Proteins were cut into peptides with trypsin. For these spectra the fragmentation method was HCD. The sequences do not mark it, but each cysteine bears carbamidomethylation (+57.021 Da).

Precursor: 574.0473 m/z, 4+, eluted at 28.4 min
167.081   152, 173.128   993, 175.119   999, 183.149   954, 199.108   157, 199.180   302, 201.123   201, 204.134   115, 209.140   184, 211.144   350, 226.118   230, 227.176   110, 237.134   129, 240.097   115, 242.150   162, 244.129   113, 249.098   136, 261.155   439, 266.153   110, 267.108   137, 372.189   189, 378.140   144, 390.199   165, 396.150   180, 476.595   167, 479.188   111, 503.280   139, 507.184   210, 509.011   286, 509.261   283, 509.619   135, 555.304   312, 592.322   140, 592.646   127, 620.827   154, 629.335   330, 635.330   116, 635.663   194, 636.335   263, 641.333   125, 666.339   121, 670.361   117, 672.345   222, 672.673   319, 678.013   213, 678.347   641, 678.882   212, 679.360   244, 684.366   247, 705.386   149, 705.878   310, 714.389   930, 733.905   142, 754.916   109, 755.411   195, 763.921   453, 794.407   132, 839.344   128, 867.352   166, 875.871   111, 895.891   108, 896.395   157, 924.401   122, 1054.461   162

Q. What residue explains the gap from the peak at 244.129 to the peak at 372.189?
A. The residue matching the gap of 128.060 is glutamine (Q), residue mass 128.059.

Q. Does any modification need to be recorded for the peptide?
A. Yes. Modification(s): carbamylation on the N-terminus.

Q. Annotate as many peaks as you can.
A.
y1: 175.119
b2-H2O: 226.118
int(AVA): 242.150
b2: 244.129
y4(2+): 266.153
b3: 372.189
int(EEH-H2O): 378.140
int(EEH): 396.150
y12(3+): 476.595
y13(3+): 509.619
y14(3+): 555.304
y10-NH3(2+): 620.827
y10(2+): 629.335
y16(3+): 641.333
b12-NH3(2+): 666.339
y11-NH3(2+): 670.361
y12-H2O(2+): 705.386
y12-NH3(2+): 705.878
y12(2+): 714.389
y13-H2O(2+): 754.916
y13-NH3(2+): 755.411
y13(2+): 763.921

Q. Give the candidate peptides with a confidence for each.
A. [+43.0058]-SLQEEHVAVAQLREEAERR (99%)

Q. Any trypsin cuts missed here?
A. Missed sites: 2, after R13 and R18.